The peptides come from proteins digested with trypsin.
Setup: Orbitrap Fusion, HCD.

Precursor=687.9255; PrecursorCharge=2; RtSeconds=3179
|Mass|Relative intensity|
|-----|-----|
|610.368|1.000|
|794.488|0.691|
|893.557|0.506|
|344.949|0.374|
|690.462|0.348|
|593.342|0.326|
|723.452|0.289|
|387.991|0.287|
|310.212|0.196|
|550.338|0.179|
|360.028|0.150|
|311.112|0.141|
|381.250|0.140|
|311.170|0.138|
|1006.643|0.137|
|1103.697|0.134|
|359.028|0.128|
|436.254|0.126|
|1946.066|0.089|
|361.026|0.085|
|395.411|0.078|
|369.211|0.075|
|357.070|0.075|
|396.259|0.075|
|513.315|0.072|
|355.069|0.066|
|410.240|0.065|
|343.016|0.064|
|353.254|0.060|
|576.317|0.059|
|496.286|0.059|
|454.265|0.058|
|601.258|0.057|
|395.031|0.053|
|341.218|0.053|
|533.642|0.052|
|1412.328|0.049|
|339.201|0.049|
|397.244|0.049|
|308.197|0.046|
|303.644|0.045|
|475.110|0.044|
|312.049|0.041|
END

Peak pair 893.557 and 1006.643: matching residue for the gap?
A residue mass of 113.084, that of leucine or isoleucine (L/I), matches the observed gap of 113.086.

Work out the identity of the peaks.
513.32 -> y4, 610.37 -> y5 +P, 723.45 -> y6 +L, 794.49 -> y7 +A, 893.56 -> y8 +V, 1006.64 -> y9 +L, 1103.70 -> y10 +P, 369.21 -> b4, 496.29 -> y4-NH3, 593.34 -> y5-NH3, 341.22 -> a4, 308.20 -> LPP internal, 310.21 -> PLV internal, 339.20 -> PLQ internal, 381.25 -> PLVA internal, 397.24 -> SPLV internal, 436.25 -> PPLQ internal

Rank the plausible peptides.
IASPLVALPPLQR
Reliability: 99%
Also possible: none

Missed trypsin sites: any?
Count: 0.

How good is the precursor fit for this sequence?
Since the calculated m/z is 687.9270, the error works out to -2.2 ppm.

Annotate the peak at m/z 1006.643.
Peak m/z 1006.643 -> y9: the last 9 residues (LVALPPLQR), charge 1+.